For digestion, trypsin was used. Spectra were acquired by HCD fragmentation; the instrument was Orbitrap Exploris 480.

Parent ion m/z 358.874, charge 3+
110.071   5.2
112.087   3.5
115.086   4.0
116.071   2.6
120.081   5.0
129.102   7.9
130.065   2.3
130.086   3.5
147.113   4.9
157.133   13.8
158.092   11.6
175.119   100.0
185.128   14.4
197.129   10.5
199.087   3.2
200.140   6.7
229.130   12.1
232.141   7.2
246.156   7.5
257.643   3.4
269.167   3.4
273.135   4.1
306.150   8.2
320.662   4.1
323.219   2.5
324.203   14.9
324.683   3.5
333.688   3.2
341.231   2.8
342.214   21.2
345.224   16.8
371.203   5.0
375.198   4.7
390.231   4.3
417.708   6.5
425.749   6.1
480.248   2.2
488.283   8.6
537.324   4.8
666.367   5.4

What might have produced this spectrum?
(pyro)-QLALEHRPK 99%

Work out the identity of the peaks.
147.11: y(1)+
537.32: y(4)+
269.17: y(4)++
666.37: y(5)+
333.69: y(5)++
390.23: y(6)++
425.75: y(7)++
129.10: y(1)-H2O+
130.09: y(1)-NH3+
324.68: y(5)-H2O++
197.13: a(2)+
110.07: imm(H)
112.09: imm(R-NH3)

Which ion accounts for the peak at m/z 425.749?
m/z 425.749 is assigned as y(7)++, that is, the last 7 residues (ALEHRPK), charge 2+.

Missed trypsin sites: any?
No missed cleavages.